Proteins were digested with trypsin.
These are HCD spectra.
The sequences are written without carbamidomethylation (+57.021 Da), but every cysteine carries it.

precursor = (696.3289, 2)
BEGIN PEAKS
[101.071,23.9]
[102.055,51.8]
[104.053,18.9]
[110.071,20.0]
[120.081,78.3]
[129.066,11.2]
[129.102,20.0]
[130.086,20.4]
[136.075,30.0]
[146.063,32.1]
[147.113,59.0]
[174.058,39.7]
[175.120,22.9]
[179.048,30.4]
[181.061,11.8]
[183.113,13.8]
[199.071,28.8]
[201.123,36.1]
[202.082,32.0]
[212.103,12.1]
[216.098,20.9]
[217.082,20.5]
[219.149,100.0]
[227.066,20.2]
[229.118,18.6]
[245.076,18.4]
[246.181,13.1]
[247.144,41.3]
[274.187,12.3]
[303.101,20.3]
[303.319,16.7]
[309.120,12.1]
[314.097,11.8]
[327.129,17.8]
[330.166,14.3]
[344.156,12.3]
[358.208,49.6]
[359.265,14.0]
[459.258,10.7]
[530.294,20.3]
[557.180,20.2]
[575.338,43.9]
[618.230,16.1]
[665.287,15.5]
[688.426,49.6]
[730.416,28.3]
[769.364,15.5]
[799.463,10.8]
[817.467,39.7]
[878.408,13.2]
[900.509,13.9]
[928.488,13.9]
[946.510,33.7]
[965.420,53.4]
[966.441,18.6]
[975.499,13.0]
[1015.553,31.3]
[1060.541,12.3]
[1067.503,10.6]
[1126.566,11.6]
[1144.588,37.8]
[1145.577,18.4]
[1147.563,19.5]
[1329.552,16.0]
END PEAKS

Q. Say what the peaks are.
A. a1 at 102.055, y1-H2O at 129.102, y1-NH3 at 130.086, y1 at 147.113, a2 at 217.082, b2-H2O at 227.066, b2 at 245.076, y2 at 246.181, b3-H2O at 314.097, ELS internal at 330.166, y3 at 359.265, b5-H2O at 557.180, y5 at 575.338, y6 at 688.426, y7-H2O at 799.463, y7 at 817.467, y8-H2O at 928.488, y8 at 946.510, y9 at 1060.541

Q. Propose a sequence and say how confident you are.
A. EDSNEELSELVK
Probability correct: 0.99
Alternative assignments: none